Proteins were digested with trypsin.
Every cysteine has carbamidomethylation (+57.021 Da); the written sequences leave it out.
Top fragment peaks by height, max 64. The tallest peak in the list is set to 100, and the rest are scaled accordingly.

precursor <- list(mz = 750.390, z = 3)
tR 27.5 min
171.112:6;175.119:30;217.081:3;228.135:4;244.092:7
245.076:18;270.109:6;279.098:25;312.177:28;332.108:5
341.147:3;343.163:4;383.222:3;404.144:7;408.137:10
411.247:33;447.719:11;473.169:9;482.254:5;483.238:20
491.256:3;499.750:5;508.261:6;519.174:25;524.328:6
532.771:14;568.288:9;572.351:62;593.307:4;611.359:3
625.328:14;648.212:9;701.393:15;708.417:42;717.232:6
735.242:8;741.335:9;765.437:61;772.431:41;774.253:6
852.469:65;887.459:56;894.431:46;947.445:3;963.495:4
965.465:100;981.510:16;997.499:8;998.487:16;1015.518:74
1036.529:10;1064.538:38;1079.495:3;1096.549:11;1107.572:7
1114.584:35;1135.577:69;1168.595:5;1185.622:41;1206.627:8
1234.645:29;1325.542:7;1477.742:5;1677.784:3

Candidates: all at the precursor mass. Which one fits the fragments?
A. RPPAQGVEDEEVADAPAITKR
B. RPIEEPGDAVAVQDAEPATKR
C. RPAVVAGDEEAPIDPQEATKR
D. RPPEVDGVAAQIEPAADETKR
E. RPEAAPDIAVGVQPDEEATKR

The answer is RPIEEPGDAVAVQDAEPATKR, option B.

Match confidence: 0.98
What each peak is: int. AV at 171.112; y1 at 175.119; int. VQ at 228.135; int. QD at 244.092; int. PGD at 270.109; int. PGDA at 341.147; int. VQD at 343.163; b8²⁺ at 447.719; b9²⁺ at 483.238; y9-NH3²⁺ at 499.750; y9²⁺ at 508.261; b10²⁺ at 532.771; b11²⁺ at 568.288; y5 at 572.351; y11²⁺ at 593.307; b5 at 625.328; y6 at 701.393; y7 at 772.431; y8 at 887.459; b8 at 894.431; b9 at 965.465; y9-H2O at 997.499; y9 at 1015.518; b10 at 1064.538; a11 at 1107.572; y10 at 1114.584; b11 at 1135.577; y11-NH3 at 1168.595; y11 at 1185.622; b12 at 1234.645; b14 at 1477.742